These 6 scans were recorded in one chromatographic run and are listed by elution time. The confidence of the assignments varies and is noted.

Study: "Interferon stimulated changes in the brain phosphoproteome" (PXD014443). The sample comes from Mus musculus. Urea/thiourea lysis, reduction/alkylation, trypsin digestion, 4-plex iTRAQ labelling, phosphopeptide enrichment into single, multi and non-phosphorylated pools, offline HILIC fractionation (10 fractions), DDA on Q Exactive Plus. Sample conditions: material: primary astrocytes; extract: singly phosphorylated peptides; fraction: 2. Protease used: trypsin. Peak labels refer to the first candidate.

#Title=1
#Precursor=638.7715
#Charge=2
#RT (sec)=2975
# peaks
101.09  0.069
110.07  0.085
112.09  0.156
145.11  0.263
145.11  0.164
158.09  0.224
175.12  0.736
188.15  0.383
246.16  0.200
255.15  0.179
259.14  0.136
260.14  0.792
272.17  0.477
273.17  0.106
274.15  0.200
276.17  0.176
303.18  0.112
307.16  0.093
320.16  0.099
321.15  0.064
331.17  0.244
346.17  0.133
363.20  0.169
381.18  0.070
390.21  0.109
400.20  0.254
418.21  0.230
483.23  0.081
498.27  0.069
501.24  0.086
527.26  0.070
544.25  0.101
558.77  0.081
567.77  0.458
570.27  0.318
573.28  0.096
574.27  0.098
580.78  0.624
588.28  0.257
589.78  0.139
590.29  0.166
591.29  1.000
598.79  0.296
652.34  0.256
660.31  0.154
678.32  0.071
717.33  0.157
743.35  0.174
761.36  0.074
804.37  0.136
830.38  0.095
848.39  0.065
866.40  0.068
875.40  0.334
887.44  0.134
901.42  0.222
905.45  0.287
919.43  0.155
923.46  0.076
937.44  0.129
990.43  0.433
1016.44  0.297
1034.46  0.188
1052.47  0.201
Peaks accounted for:
imm R-17 112.09
tag ion 145.11
y1-17 158.09
y1 175.12
y2-17 259.14
b1 260.14
y2 276.17
a2 303.18
b2 331.17
y3-17 346.17
y3 363.20
a3 390.21
b3-18 400.20
b3 418.21
b4-18 501.24
y5-18 573.28
y5-17 574.27
b5-98 588.28
prec-98^2 589.78
prec-98^2 13C 590.29
y5 591.29
y6-98 660.31
y7-98 761.36
y8-98 848.39
y9-98 919.43
ID: [iTRAQ4plex]-DASTS[Phospho]PMSTR
Confidence in the match: 80%
Alternative assignments: [iTRAQ4plex]-DAST[Phospho]SPMSTR [15%]
Precursor neutral mass: 1275.528 Da

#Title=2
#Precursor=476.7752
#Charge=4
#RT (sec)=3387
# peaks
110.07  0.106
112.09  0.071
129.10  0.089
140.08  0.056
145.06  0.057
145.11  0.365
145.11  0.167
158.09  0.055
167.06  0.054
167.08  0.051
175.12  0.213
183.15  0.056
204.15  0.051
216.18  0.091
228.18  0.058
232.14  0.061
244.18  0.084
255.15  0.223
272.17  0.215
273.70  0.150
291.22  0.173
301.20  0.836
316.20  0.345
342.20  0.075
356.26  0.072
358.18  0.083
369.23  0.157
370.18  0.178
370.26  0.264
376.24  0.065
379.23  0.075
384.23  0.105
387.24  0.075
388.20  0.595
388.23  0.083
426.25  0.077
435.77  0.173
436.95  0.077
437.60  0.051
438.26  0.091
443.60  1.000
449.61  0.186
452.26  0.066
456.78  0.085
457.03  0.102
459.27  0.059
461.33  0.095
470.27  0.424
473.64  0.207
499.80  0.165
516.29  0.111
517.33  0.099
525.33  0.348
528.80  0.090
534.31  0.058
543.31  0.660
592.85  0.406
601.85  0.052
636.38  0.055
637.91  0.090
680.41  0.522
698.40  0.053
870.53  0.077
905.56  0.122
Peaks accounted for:
imm R-17 112.09
tag ion 145.11
y1-17 158.09
y1 175.12
a1 204.15
b1 232.14
y2-17 255.15
y2 272.17
b5-98^2 379.23
b3-98 388.20
y4-18 452.26
y4 470.27
y10^3 473.64
y8^2 525.33
y6 680.41
ID: [iTRAQ4plex]-SSS[Phospho]PK[iTRAQ4plex]PK[iTRAQ4plex]PLPTPR
Confidence in the match: 65%
Alternative assignments: [iTRAQ4plex]-SS[Phospho]SPK[iTRAQ4plex]PK[iTRAQ4plex]PLPTPR [30%]
Precursor neutral mass: 1903.072 Da

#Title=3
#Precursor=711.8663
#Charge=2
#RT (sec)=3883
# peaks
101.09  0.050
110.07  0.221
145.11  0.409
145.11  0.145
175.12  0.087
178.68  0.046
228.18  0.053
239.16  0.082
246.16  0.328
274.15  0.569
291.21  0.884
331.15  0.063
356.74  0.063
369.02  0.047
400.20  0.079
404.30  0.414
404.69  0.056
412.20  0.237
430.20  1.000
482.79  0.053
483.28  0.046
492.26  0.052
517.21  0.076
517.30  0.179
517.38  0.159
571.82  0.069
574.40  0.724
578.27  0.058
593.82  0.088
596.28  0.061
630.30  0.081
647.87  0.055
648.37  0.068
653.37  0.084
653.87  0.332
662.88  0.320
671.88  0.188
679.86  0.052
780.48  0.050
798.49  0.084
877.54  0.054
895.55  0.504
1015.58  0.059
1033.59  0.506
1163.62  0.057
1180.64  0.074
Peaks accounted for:
imm H 110.07
tag ion 145.11
a1 246.16
b1 274.15
y1 291.21
y2 404.30
b7-98^2 404.69
b3-98 430.20
y8-98^2 482.79
internal PSHGL 492.26
y3 517.38
y4 574.40
prec-98^2 662.88
y6-18 780.48
y6 798.49
y7-18 877.54
y7 895.55
ID: [iTRAQ4plex]-ESS[Phospho]PSHGLLK[iTRAQ4plex]
Confidence in the match: 98%
Intensity explained: 66% | Precursor neutral mass: 1421.718 Da

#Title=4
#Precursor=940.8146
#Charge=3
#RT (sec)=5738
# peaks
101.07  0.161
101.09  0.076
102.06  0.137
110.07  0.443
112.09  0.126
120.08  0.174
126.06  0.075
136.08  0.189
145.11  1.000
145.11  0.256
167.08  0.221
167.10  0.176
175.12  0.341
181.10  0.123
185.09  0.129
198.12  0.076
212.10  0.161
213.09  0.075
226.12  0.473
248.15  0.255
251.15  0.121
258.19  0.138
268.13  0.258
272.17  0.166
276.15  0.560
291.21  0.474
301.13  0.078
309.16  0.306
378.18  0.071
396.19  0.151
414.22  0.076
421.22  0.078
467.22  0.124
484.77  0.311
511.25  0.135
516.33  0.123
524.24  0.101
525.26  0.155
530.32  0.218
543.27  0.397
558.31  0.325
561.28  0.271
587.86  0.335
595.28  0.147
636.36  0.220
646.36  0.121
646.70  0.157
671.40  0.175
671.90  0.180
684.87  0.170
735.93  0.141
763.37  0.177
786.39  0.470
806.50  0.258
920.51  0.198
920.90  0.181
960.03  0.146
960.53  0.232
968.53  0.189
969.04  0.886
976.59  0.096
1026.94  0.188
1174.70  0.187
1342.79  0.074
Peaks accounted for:
imm Q 101.07
imm E 102.06
tag ion 145.11
a1 248.15
b1 276.15
y1 291.21
internal PPN 309.16
internal PPNS 396.19
internal PPNSA 467.22
internal PSTPQ 511.25
internal PPNSAG 524.24
y7-18^2 530.32
b4-18 543.27
b4 561.28
y8^2 587.86
y10-98^2 671.90
y12-98^2 735.93
b6 786.39
y4 806.50
y16-98^2 920.51
y17-98^2 969.04
y8 1174.70
y10-98 1342.79
ID: [iTRAQ4plex]-MPSTPQPPNSAGAVS[Phospho]PTGIK[iTRAQ4plex]NEK[iTRAQ4plex]
Confidence in the match: 90%
Intensity explained: 49% | Precursor neutral mass: 2819.422 Da

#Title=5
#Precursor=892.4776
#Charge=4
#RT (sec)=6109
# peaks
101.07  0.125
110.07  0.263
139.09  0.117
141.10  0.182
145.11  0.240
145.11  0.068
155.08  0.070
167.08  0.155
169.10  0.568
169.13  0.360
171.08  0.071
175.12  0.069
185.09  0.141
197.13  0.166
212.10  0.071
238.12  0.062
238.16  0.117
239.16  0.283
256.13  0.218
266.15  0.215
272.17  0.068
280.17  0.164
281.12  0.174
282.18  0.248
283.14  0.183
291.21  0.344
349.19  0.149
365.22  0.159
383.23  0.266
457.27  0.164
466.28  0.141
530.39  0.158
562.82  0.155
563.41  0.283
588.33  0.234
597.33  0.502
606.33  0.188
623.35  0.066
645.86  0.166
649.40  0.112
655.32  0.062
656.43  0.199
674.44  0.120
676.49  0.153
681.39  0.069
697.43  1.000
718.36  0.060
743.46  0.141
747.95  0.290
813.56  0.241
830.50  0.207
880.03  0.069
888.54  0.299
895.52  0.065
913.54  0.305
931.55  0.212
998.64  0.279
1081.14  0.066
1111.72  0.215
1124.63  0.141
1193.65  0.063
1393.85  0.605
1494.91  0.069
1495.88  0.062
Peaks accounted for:
imm Q 101.07
imm H 110.07
internal PA-28 141.10
tag ion 145.11
internal PG 155.08
internal SP-18 167.08
internal PA 169.10
internal PV-28 169.13
internal SP 185.09
internal PV 197.13
internal PN 212.10
internal SPA-18 238.12
internal SPA 256.13
internal PAL 282.18
internal PGQ 283.14
y1 291.21
internal PALT 383.23
b7-98^2 466.28
b2 530.39
y2 563.41
b10-98^2 655.32
b4-18 656.43
b4 674.44
y3 676.49
y10^2 697.43
b5-18 743.46
y11^2 747.95
y4 813.56
b6-18 830.50
y14-17^2 880.03
y14^2 888.54
b7-98 931.55
y6 998.64
y7 1111.72
y10 1393.85
y11 1494.91
ID: [iTRAQ4plex]-IK[iTRAQ4plex]GSSST[Phospho]PNS[Phospho]PVTSPALTPGQINAHLK[iTRAQ4plex]K[iTRAQ4plex]
Confidence in the match: 45%
Alternative assignments: [iTRAQ4plex]-IK[iTRAQ4plex]GSSS[Phospho]TPNS[Phospho]PVTSPALTPGQINAHLK[iTRAQ4plex]K[iTRAQ4plex] [20%]; [iTRAQ4plex]-IK[iTRAQ4plex]GSS[Phospho]STPNS[Phospho]PVTSPALTPGQINAHLK[iTRAQ4plex]K[iTRAQ4plex] [10%]
Precursor neutral mass: 3565.881 Da

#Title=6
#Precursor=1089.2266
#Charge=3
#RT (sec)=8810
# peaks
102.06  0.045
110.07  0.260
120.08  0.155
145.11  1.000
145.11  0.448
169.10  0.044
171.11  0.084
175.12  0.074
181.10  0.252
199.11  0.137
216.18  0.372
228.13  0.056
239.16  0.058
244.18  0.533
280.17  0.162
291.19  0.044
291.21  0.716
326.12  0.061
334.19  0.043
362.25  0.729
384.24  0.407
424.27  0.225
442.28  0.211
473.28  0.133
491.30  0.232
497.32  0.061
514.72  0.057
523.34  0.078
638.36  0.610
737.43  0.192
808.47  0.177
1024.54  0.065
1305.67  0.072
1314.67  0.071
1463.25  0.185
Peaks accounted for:
imm E 102.06
imm F 120.08
tag ion 145.11
internal AV 171.11
internal PT-18 181.10
internal PT 199.11
a1 216.18
internal NL 228.13
b1 244.18
y1 291.21
y2 362.25
b3-18 424.27
b3 442.28
y3-18 473.28
y3 491.30
b4-18 523.34
y4 638.36
y5 737.43
y6 808.47
y8 1024.54
ID: [iTRAQ4plex]-VPTVPPRPGSSLS[Phospho]GSIENLESEAVFEAK[iTRAQ4plex]
Confidence in the match: 25%
Alternative assignments: [iTRAQ4plex]-VPTVPPRPGSSLSGS[Phospho]IENLESEAVFEAK[iTRAQ4plex] [20%]; [iTRAQ4plex]-VPTVPPRPGSS[Phospho]LSGSIENLESEAVFEAK[iTRAQ4plex] [15%]; [iTRAQ4plex]-VPTVPPRPGS[Phospho]SLSGSIENLESEAVFEAK[iTRAQ4plex] [15%]
Precursor neutral mass: 3264.658 Da